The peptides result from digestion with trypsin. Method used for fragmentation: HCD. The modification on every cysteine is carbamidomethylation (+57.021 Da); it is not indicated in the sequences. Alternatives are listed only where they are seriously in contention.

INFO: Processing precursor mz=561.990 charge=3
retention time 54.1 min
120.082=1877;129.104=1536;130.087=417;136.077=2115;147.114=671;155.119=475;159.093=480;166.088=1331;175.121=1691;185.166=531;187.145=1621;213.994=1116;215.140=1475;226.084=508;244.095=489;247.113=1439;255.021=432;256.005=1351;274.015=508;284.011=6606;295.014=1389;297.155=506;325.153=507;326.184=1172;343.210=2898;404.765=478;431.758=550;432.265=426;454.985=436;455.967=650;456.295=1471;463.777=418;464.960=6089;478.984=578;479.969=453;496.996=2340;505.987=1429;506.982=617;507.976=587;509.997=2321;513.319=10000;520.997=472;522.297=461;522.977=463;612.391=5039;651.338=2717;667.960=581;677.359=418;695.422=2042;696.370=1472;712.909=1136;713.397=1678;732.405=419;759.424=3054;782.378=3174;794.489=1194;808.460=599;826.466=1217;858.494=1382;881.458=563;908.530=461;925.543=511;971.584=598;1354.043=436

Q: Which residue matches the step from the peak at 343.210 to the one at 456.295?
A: Gap of 113.085 observed, consistent with residue mass 113.084 for leucine or isoleucine (L/I).

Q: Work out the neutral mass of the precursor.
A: It comes to 1682.948 Da, via (m/z − 1.00728) × 3.

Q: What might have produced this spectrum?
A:
- LTNSPTVIVM(+15.99)VGLPAR: 99%

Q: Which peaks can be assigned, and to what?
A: 175.121 -> y1, 187.145 -> a2, 215.140 -> b2, 326.184 -> y3-NH3, 343.210 -> y3, 456.295 -> y4, 513.319 -> y5, 612.391 -> y6, 695.422 -> y7-CH4SO, 696.370 -> b7-NH3, 713.397 -> b7, 759.424 -> y7, 808.460 -> b8-H2O, 826.466 -> b8, 858.494 -> y8, 908.530 -> b9-NH3, 925.543 -> b9, 971.584 -> y9

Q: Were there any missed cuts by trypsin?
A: No site was missed.

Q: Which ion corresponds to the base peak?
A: m/z 513.319 represents y5, namely the last 5 residues (GLPAR), charge 1+.